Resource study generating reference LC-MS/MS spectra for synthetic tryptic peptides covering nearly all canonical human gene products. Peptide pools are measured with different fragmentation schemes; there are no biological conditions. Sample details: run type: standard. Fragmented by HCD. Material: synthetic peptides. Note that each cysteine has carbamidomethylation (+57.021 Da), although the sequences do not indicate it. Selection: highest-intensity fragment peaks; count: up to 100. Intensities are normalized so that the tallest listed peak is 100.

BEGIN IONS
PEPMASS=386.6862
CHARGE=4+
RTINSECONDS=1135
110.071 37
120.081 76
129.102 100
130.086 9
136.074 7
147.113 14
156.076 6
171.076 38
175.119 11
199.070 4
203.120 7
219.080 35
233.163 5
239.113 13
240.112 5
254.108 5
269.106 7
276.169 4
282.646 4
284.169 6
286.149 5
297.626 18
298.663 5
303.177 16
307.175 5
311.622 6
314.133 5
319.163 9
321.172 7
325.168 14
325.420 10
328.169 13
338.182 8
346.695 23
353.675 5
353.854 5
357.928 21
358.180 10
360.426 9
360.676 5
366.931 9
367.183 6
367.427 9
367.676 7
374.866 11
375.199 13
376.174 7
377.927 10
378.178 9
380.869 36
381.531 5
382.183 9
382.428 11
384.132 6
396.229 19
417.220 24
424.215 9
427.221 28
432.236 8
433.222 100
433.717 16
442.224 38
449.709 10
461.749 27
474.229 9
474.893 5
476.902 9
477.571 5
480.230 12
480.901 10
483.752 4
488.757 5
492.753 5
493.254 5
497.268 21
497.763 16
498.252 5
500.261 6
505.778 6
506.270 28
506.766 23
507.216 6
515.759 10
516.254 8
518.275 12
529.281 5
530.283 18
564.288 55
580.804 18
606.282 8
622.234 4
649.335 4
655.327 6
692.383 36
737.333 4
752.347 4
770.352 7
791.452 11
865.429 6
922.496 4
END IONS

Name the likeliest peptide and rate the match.
DMHTHMVKFNQR [high]

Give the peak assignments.
110.071 imm H | 120.081 imm F | 175.119 y1+ | 219.080 a2+ | 239.113 internal-HT | 269.106 internal-MH | 276.169 internal-KF | 282.646 y4++ | 286.149 y2-NH3+ | 303.177 y2+ | 311.622 b5++ | 325.168 y10++++ | 325.420 y10++++ 13C | 338.182 y5-NH3++ | 346.695 y5++ | 353.854 y8+++ | 357.928 y11++++ | 358.180 y11++++ 13C | 376.174 internal-HTH | 382.183 prec-H2O++++ | 382.428 prec-NH3++++ | 384.132 b3+ | 396.229 y6++ | 417.220 y3+ | 433.222 y10+++ | 461.749 y7++ | 476.902 y11+++ | 507.216 internal-MHTH | 518.275 internal-KFNQ | 530.283 y8++ | 564.288 y4+ | 580.804 y9++ | 622.234 b5+ | 649.335 y10++ | 692.383 y5+ | 791.452 y6+ | 922.496 y7+